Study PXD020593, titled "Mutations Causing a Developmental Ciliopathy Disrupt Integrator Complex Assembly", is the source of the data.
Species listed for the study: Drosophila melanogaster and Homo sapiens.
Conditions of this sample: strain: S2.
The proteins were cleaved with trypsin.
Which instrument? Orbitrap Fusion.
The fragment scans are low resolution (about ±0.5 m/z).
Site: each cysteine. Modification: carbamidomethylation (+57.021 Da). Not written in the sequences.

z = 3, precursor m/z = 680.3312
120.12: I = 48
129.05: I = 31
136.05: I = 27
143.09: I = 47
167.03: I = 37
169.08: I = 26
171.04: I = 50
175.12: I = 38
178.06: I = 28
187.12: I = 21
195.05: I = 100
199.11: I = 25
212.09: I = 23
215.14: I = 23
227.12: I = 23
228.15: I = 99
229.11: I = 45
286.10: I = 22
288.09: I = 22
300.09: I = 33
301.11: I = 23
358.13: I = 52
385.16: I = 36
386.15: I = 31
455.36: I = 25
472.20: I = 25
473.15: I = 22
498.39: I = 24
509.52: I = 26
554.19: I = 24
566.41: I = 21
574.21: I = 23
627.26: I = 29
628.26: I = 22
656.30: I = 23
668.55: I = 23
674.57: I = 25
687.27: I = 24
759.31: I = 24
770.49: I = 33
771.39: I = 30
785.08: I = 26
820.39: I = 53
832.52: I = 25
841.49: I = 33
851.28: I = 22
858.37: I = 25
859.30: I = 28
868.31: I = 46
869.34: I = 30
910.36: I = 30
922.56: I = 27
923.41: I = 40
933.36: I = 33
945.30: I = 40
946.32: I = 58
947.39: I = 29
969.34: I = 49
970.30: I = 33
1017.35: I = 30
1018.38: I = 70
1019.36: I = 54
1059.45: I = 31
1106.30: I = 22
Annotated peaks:
175.12: y1
288.09: y2
868.31: y7
969.34: y8
627.26: y10++
785.08: y13++
841.49: y14++
923.41: y15++
195.05: b2
358.13: b3
687.27: b6
933.36: b8
832.52: y14-H2O++
167.03: a2
554.19: b5-H2O or y9++
674.57: prec-H2O+++
120.12: F immonium
136.05: Y immonium
869.34: y7 M+1
970.30: y8 M+1
Matches:
- GHYITDVFHTGYSSWLR (very strong, 99%)
Mods: none; Elemental formula: C95H131N25O26; Theoretical neutral mass: 2037.9697 Da; Precursor error: +1.0 ppm; From protein: ubiquitinyl hydrolase 1 (Usp10, Q9W0L7); Residues: 1435-1451; Protein's organism: Drosophila melanogaster; Precursor neutral mass: 2037.972 Da; Order taken from the database: G1-H2, T5-D6, G11-W15